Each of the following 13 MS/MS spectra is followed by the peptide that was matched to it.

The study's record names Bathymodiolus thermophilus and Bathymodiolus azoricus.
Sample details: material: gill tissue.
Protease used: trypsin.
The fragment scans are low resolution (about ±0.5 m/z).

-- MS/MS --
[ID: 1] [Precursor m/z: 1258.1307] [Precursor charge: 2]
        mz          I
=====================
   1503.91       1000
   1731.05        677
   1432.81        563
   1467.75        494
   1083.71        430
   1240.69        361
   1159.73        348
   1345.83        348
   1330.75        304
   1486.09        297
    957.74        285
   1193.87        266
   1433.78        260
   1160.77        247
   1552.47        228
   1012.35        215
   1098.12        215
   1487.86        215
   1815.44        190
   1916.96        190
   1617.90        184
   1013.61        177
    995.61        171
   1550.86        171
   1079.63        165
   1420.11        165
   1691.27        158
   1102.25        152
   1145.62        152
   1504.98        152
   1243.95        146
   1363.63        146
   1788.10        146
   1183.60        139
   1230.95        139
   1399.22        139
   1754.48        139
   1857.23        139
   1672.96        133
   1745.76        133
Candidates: {"VITEDNINLASGETTNDETPIIR": "very likely"}
Peaks accounted for:
  1503.91 y14
  1731.05 y16
  1432.81 y13
  1083.71 b10
  1159.73 y10
  1345.83 y12
  957.74 y8
  1433.78 y13+i
  1160.77 y10+i
  1916.96 b18
  995.61 b9-17
  1504.98 y14+i
  1788.10 b17
  1672.96 b16

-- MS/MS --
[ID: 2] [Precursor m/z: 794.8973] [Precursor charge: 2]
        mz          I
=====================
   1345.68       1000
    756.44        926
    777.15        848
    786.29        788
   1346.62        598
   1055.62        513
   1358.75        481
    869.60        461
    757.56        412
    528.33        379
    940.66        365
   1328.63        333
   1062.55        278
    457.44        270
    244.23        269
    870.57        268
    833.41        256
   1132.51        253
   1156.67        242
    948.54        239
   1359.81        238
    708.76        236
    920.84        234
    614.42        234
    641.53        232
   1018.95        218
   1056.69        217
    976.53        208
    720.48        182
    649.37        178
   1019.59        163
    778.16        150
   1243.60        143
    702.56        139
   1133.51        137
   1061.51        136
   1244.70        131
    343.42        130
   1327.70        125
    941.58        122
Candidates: {"VMDSTDALDLANVPK": "near certain"}
Peaks accounted for:
  1345.68 b13
  756.44 y7
  786.29 prec-18^2
  1346.62 b13+i
  1055.62 y10
  1358.75 y13
  869.60 y8
  757.56 y7+i
  528.33 y5
  940.66 y9
  1328.63 b13-17
  457.44 y4
  244.23 y2
  870.57 y8+i
  833.41 b8
  1132.51 b11
  1156.67 y11
  948.54 b9
  1359.81 y13+i
  641.53 y6
  1056.69 y10+i
  720.48 b7
  649.37 b6
  1243.60 y12
  1133.51 b11+i
  1061.51 b10
  1244.70 y12+i
  343.42 y3
  1327.70 b13-18
  941.58 y9+i

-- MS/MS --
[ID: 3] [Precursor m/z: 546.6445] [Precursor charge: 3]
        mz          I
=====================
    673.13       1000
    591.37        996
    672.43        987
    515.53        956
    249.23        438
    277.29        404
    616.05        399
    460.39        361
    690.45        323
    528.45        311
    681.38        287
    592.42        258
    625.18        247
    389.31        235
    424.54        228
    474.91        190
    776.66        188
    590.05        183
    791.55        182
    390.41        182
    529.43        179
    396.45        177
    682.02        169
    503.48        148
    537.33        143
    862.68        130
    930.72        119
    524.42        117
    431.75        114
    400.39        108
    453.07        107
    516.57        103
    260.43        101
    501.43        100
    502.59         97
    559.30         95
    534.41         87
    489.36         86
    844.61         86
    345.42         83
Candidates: {"YLILSSVATVMAELK": "near certain"}
Peaks accounted for:
  591.37 y5
  515.53 b10-18^2
  249.23 a2
  277.29 b2
  460.39 y4
  690.45 y6
  592.42 y5+i
  625.18 y12^2
  389.31 y3
  424.54 b8^2
  474.91 b9^2
  776.66 b7
  590.05 b11^2
  791.55 y7
  396.45 y7^2
  503.48 b4
  862.68 y8
  524.42 b10^2
  431.75 y8^2
  260.43 y2
  844.61 y8-18

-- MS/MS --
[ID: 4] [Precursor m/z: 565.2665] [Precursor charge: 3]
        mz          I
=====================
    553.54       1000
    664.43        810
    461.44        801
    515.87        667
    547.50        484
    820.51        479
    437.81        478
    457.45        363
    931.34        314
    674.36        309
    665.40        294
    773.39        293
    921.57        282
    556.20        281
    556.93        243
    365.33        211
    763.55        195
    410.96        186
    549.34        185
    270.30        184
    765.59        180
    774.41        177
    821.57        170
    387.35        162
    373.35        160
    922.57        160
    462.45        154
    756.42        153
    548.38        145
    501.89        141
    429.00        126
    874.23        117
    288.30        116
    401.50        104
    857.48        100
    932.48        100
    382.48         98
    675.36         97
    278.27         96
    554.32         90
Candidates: {"NSDNQDVTGVDSTTIK": "very likely"}
Peaks accounted for:
  664.43 y6
  461.44 y9^2
  515.87 b10^2
  820.51 y8
  437.81 b8^2
  457.45 b9-18^2
  931.34 b9
  674.36 b6
  665.40 y6+i
  773.39 b7
  921.57 y9
  763.55 y7
  410.96 y8^2
  549.34 y5
  765.59 b15-18^2
  821.57 y8+i
  922.57 y9+i
  501.89 y10-18^2
  932.48 b9+i
  382.48 y7^2
  675.36 b6+i

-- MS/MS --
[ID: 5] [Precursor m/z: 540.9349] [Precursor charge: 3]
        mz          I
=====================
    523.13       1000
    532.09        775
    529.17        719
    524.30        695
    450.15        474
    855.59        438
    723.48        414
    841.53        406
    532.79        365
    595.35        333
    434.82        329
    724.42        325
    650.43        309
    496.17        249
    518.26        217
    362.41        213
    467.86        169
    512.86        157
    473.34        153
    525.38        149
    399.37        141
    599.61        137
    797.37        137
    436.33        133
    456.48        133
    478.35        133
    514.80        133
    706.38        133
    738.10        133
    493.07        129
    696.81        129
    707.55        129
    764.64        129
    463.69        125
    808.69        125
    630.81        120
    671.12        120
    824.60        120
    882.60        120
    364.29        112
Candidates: {"YTSAINFTQAYDVK": "very likely"}
Peaks accounted for:
  524.30 y4
  450.15 b8^2
  723.48 y6
  595.35 y5
  650.43 b6
  518.26 b5-18
  362.41 y6^2
  525.38 y4+i
  399.37 b7^2
  797.37 b7
  706.38 y6-17
  738.10 b13^2
  630.81 b11^2

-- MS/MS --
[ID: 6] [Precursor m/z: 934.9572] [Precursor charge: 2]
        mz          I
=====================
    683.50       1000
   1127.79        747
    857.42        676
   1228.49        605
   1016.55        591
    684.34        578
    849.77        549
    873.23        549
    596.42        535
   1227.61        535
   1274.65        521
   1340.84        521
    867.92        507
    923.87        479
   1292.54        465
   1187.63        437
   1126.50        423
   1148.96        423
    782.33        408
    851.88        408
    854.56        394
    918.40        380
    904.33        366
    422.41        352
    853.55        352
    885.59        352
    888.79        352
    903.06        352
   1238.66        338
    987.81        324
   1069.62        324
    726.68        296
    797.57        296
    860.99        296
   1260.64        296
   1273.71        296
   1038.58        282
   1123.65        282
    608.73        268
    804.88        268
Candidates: {"GDAAVDLTWSAVSGATGYK": "very likely"}
Peaks accounted for:
  683.50 y7
  1016.55 b10
  684.34 y7+i
  596.42 y6
  1227.61 y12
  1340.84 y13
  1126.50 y11
  782.33 y8
  853.55 y9
  1273.71 b13
  804.88 y16-18^2 or y16-17^2

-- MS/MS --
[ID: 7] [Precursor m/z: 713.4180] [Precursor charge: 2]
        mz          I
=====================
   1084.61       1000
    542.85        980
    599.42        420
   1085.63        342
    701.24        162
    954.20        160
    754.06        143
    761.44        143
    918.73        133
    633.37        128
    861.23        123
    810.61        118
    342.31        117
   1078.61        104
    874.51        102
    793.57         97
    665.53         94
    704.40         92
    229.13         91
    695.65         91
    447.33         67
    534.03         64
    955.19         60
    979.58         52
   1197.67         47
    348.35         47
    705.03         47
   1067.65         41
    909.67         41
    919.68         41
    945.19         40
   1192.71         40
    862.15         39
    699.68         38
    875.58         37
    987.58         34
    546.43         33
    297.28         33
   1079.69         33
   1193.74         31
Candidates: {"DILPILQSVVNSK": "near certain"}
Peaks accounted for:
  1084.61 y10
  542.85 y10^2
  599.42 y11^2
  1085.63 y10+i
  761.44 y7
  633.37 y6
  342.31 b3
  1078.61 b10
  874.51 y8
  793.57 b7
  665.53 b6
  704.40 prec-18^2
  229.13 b2
  447.33 y4
  979.58 b9
  1197.67 y11
  348.35 y3
  1067.65 y10-17
  1192.71 b11
  875.58 y8+i
  987.58 y9
  546.43 y5
  1079.69 b10+i
  1193.74 b11+i

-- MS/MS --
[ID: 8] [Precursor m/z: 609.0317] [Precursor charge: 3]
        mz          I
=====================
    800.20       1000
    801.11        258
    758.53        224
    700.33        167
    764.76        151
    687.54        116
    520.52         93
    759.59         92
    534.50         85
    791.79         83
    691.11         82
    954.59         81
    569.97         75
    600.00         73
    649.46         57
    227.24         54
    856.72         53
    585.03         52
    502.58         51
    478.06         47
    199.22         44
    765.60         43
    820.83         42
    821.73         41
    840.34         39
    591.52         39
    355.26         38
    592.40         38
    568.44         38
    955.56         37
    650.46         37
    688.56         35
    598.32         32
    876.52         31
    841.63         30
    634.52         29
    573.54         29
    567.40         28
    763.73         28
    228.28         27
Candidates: {"ILAEGIDKNIANSILIK": "near certain"}
Peaks accounted for:
  800.20 y15^2
  758.53 y7
  700.33 y13^2
  764.76 y14^2
  687.54 y6
  759.59 y7+i
  534.50 b10^2
  691.11 y13-18^2
  954.59 b9
  569.97 b11^2
  227.24 b2
  856.72 y16^2
  478.06 b9^2
  199.22 a2
  955.56 b9+i
  688.56 y6+i
  573.54 y5

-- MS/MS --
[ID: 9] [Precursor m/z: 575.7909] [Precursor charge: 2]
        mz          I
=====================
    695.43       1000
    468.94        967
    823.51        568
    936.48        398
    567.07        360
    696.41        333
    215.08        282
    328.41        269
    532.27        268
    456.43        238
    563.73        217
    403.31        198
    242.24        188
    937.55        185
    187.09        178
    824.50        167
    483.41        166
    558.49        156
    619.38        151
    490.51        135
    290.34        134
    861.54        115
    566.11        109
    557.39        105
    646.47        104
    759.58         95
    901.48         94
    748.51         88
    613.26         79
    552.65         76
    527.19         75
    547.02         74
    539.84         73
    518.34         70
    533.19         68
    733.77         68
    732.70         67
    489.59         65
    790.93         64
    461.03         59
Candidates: {"DVLQYEIDR": "near certain"}
Peaks accounted for:
  695.43 y5
  468.94 y7^2
  823.51 y6
  936.48 y7
  567.07 prec-18^2
  696.41 y5+i
  215.08 b2
  328.41 b3
  532.27 y4
  456.43 b4
  403.31 y3
  937.55 y7+i
  187.09 a2
  824.50 y6+i
  619.38 b5
  290.34 y2
  861.54 b7
  748.51 b6
  518.34 y8^2
  533.19 y4+i

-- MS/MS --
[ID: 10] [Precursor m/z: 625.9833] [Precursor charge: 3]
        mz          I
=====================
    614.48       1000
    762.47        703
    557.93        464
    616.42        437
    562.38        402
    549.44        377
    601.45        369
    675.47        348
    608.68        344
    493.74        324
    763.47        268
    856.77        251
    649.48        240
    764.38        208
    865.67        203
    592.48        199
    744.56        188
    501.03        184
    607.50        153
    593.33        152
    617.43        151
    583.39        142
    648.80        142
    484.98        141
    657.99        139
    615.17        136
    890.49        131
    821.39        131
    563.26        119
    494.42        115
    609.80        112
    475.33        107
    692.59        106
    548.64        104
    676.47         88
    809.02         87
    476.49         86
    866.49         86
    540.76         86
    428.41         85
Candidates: {"NTHPFFNQQSLSSQIK": "near certain"}
Peaks accounted for:
  762.47 y7
  557.93 b9^2
  562.38 y5
  601.45 b10^2
  675.47 y6
  493.74 b8^2
  763.47 y7+i
  865.67 b15^2
  592.48 b10-18^2
  657.99 b11^2
  890.49 y8
  563.26 y5+i
  475.33 y4
  676.47 y6+i
  809.02 b14^2

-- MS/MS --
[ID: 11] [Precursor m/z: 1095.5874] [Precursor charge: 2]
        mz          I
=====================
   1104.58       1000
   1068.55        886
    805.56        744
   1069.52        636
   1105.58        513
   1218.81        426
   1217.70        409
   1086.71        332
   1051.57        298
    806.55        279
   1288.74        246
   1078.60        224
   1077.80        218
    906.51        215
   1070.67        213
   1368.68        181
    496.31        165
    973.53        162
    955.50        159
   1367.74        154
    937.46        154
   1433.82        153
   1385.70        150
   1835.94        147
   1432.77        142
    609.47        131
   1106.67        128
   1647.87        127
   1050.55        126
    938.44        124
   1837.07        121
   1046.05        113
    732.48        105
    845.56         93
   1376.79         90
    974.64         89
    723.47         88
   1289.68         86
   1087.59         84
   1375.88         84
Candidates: {"QIITSGGTGSALPTTPVIDFSK": "near certain"}
Peaks accounted for:
  1104.58 y10
  1068.55 b12-18
  805.56 y7
  1069.52 b12-18+i
  1105.58 y10+i
  1217.70 y11
  1086.71 prec-18^2
  806.55 y7+i
  1288.74 y12
  906.51 y8
  1368.68 b15-17
  496.31 y4
  973.53 b11
  955.50 b11-18
  1367.74 b15-18
  1433.82 y14+i
  1385.70 b15
  1835.94 y19
  1432.77 y14
  609.47 y5 or y11^2
  1647.87 y17
  1837.07 y19+i
  1376.79 y13+i
  974.64 b11+i
  1289.68 y12+i
  1375.88 y13

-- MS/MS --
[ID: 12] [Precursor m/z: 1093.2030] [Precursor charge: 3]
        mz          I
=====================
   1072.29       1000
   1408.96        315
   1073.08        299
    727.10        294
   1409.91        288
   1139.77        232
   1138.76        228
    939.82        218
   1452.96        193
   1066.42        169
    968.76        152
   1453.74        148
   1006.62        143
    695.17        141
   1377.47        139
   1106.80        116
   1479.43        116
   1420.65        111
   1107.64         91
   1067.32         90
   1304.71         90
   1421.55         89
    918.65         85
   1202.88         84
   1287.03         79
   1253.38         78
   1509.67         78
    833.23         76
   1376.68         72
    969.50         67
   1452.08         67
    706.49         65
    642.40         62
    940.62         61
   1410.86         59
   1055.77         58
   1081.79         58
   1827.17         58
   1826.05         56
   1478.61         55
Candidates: {"NFLSPITTKPWGSAIPDFRNEAEPSAEM(+15.99)R": "very likely"}
Peaks accounted for:
  1408.96 y25^2
  727.10 y12^2 or y19^3
  1138.76 y20^2
  939.82 y25^3
  968.76 y17^2 or y26^3
  1202.88 y21^2
  1287.03 b23^2
  1253.38 y22^2
  833.23 y14^2
  1452.08 y26^2
  706.49 y6
  1827.17 b17+i
  1826.05 b17
  1478.61 b27^2

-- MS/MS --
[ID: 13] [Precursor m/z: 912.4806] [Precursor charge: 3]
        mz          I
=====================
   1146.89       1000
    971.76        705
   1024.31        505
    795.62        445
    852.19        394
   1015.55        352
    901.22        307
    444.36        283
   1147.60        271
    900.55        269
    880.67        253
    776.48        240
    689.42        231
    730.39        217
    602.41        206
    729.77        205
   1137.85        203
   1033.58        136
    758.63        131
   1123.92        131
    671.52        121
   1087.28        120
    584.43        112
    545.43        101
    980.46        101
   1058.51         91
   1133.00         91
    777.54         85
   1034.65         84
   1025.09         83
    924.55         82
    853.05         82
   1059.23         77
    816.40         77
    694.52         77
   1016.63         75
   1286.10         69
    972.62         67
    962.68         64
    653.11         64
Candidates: {"IGVMATDFNQQVTALLGSISSGTPSLK": "very likely"}
Peaks accounted for:
  1146.89 b23^2 or y12
  971.76 b19-18^2
  1024.31 b20^2
  795.62 b15^2
  852.19 b16^2
  444.36 y4
  880.67 b17^2
  776.48 y8
  689.42 y7
  602.41 y6
  1137.85 b23-18^2
  1033.58 y11
  671.52 y7-18
  1087.28 b22-18^2
  584.43 y6-18
  545.43 y5
  980.46 b19^2
  1058.51 b21-18^2
  1133.00 y22^2
  777.54 y8+i
  1034.65 y11+i
  694.52 b13-18^2
  1286.10 b26-18^2
  653.11 b12^2